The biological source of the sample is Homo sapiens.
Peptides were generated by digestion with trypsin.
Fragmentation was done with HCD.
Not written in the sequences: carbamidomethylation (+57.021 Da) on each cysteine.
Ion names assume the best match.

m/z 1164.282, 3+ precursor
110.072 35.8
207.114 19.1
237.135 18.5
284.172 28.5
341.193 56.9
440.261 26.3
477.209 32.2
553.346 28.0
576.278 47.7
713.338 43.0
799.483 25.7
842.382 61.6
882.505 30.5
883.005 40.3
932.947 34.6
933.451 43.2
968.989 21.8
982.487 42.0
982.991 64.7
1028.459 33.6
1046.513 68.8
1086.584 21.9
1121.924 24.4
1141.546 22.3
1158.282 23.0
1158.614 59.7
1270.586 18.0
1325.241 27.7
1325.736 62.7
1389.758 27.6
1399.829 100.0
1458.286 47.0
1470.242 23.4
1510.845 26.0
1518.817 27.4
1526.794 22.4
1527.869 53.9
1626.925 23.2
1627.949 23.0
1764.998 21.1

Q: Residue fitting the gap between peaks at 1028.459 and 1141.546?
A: The spacing comes out at 113.087. That corresponds to leucine or isoleucine (L/I), residue mass 113.084.

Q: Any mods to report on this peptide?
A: Nope.

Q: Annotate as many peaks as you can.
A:
m/z 284.17: y(2)
m/z 341.19: y(3)
m/z 440.26: y(4)
m/z 553.35: y(5)
m/z 799.48: y(7)
m/z 1527.87: y(13)
m/z 1626.93: y(14)
m/z 882.51: y(15)(2+)
m/z 1325.24: y(22)(2+)
m/z 1389.76: y(23)(2+)
m/z 1458.29: y(24)(2+)
m/z 477.21: b(4)
m/z 576.28: b(5)
m/z 713.34: b(6)
m/z 842.38: b(7)
m/z 1028.46: b(8)
m/z 1141.55: b(9)
m/z 1270.59: b(10)
m/z 932.95: b(15)(2+)
m/z 982.49: b(16)(2+)
m/z 1046.51: b(17)(2+)
m/z 1510.85: y(13)-17
m/z 207.11: a(2)
m/z 1158.28: precursor-18(3+)
m/z 1158.61: precursor-17(3+)
m/z 237.14: int. VH
m/z 110.07: imm. H
m/z 883.01: y(15)(2+) M+1
m/z 933.45: b(15)(2+) M+1
m/z 982.99: b(16)(2+) M+1
m/z 1325.74: y(22)(2+) M+1

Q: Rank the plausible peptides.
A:
* SFQNVHEWLEETKVHVQPYQIVFVLVGHK | 0.99

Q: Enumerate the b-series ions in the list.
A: b4, b5, b6, b7, b8, b9, b10, b15, b16 and b17.

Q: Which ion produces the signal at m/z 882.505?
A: What appears at m/z 882.505 is y(15)(2+), namely the last 15 residues (HVQPYQIVFVLVGHK), charge 2+.

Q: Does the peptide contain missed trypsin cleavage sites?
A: Yes, 1: after K13.